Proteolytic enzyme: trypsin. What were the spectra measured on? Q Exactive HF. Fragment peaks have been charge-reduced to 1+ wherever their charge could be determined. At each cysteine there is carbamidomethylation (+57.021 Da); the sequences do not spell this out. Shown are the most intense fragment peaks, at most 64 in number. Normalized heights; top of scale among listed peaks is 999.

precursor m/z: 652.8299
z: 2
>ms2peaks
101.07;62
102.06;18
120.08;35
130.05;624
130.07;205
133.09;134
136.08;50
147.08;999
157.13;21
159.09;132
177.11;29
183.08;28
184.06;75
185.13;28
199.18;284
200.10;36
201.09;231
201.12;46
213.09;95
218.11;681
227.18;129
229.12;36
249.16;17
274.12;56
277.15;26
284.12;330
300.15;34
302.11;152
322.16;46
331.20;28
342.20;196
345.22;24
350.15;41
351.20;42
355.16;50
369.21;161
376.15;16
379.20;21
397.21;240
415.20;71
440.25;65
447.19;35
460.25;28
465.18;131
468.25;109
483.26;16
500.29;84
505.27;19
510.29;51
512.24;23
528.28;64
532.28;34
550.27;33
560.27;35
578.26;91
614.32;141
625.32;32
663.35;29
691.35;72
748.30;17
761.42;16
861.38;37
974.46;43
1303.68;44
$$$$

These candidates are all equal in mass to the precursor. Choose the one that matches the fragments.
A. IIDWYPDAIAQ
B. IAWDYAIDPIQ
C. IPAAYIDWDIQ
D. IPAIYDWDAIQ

Answer: A
How many b and y ions does each candidate match? 9 for A, 2 for B, 1 for C and 3 for D.

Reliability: firm, 99%
Labelled peaks: 101.07 -> immonium Q, 130.05 -> y1-NH3, 136.08 -> immonium Y, 147.08 -> y1, 157.13 -> internal-AI-CO, 159.09 -> immonium W, 185.13 -> internal-AI, 199.18 -> a2, 200.10 -> y2-H2O, 201.09 -> y2-NH3, 201.12 -> internal-ID-CO, 213.09 -> internal-PD, 218.11 -> y2, 227.18 -> b2, 229.12 -> internal-ID, 274.12 -> internal-DW-CO, 284.12 -> internal-PDA, 302.11 -> internal-DW, 322.16 -> internal-WY-CO, 331.20 -> y3, 342.20 -> b3, 350.15 -> internal-WY, 376.15 -> internal-YPD, 397.21 -> internal-PDAI, 415.20 -> internal-IDW, 447.19 -> internal-YPDA, 465.18 -> internal-DWY, 468.25 -> internal-PDAIA, 500.29 -> a4, 528.28 -> b4, 578.26 -> internal-IDWY, 614.32 -> y6, 663.35 -> a5, 691.35 -> b5, 974.46 -> b8